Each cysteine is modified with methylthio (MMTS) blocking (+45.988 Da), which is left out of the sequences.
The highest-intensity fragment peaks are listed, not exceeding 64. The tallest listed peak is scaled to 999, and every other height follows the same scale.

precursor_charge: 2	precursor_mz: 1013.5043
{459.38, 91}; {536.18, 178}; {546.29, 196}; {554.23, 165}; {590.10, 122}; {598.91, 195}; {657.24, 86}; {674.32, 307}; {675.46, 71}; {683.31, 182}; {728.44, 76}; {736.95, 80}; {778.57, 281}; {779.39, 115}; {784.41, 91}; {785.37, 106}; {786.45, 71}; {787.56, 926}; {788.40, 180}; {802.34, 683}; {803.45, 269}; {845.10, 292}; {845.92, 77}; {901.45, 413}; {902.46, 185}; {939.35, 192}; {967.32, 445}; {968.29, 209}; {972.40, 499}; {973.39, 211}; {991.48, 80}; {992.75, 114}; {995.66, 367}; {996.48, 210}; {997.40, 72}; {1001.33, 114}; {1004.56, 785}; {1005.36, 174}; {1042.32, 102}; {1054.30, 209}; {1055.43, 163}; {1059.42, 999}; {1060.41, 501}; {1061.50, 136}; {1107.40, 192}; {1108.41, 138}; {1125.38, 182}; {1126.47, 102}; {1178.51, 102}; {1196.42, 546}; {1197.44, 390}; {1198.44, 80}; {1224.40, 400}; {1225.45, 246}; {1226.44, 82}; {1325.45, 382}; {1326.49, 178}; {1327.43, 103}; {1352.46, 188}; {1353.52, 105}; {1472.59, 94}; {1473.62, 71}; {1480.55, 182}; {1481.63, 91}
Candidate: (-17.03)-QLIDTFEHSAVQQSGLNR (99%)
Modifications: cyclisation to pyroglutamate on the N-terminus
Elemental formula: C87H136N26O30
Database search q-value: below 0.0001
Measured neutral mass: 2024.994 Da
Residues whose order the peaks leave open: Q1-I3, G15-R18
Fragment ions: 459.38 is y4, 536.18 is b5-H2O, 546.29 is y5, 554.23 is b5, 598.91 is y11 2+, 657.24 is y6-NH3, 674.32 is y6, 675.46 is y6 isotope, 683.31 is b6-H2O, 736.95 is y13 2+, 784.41 is b14 2+ or y7-H2O, 787.56 is y14 2+, 802.34 is y7, 803.45 is y7 isotope, 845.10 is y15 2+, 901.45 is y8, 902.46 is y8 isotope, 939.35 is a8, 967.32 is b8, 968.29 is b8 isotope, 972.40 is y9, 973.39 is y9 isotope, 1004.56 is precursor-H2O 2+, 1042.32 is y10-NH3, 1054.30 is b9, 1055.43 is b9 isotope, 1059.42 is y10, 1060.41 is y10 isotope, 1107.40 is b10-H2O, 1125.38 is b10, 1126.47 is b10 isotope, 1178.51 is y11-H2O, 1196.42 is y11, 1197.44 is y11 isotope, 1224.40 is b11, 1225.45 is b11 isotope, 1325.45 is y12, 1326.49 is y12 isotope, 1352.46 is b12, 1353.52 is b12 isotope, 1472.59 is y13, 1473.62 is y13 isotope, 1480.55 is b13, 1481.63 is b13 isotope

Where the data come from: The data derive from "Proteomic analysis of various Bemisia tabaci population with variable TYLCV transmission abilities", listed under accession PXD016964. The sample was taken from Bemisia tabaci. Digestion of the proteins employed trypsin. The instrument was LTQ Orbitrap Velos. Fragment m/z values are accurate only to about 0.5.